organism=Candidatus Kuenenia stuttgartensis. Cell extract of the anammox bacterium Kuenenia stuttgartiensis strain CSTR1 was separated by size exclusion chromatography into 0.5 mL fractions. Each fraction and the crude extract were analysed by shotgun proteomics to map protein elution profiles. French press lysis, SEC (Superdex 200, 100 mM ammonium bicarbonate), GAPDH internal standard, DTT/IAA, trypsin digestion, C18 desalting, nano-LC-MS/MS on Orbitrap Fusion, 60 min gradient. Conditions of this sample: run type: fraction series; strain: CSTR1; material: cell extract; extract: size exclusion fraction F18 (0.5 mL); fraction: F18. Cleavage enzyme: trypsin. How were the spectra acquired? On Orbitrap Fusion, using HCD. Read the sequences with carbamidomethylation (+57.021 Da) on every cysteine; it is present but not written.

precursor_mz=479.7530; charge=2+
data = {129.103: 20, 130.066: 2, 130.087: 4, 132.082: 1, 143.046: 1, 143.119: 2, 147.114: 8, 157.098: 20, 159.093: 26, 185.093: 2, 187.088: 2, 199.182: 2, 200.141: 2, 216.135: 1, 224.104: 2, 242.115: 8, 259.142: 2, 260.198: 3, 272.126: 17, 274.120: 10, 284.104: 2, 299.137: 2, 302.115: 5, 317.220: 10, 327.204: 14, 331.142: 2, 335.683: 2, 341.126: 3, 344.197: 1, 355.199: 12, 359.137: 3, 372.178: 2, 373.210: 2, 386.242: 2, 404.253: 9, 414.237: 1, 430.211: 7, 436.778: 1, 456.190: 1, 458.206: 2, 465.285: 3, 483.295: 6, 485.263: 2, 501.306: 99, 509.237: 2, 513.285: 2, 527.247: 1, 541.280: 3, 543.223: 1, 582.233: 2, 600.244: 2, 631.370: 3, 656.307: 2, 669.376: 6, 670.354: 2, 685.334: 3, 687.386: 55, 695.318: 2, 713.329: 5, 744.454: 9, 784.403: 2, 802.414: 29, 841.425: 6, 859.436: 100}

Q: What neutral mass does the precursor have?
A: 957.491 Da, calculated as (m/z − 1.00728) × 2.

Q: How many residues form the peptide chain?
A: 9 residues.

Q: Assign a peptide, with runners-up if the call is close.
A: VGDWPSGIK [confident, 99%]

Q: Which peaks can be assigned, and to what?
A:
a2	129.103
y1-NH3	130.087
y1	147.114
b2	157.098
immonium W	159.093
int PS	185.093
int PSG-H2O	224.104
int PSG	242.115
y2	260.198
b3	272.126
int DW-CO	274.120
int DW	302.115
y3	317.220
y6-NH3^2	335.683
y6^2	344.197
int PSGI	355.199
int GDW	359.137
y4-H2O	386.242
y4	404.253
a4	430.211
int GDWP	456.190
b4	458.206
y5-H2O	483.295
y5	501.306
y6-H2O	669.376
y6-NH3	670.354
y6	687.386
y7-H2O	784.403
y7	802.414
y8-H2O	841.425
y8	859.436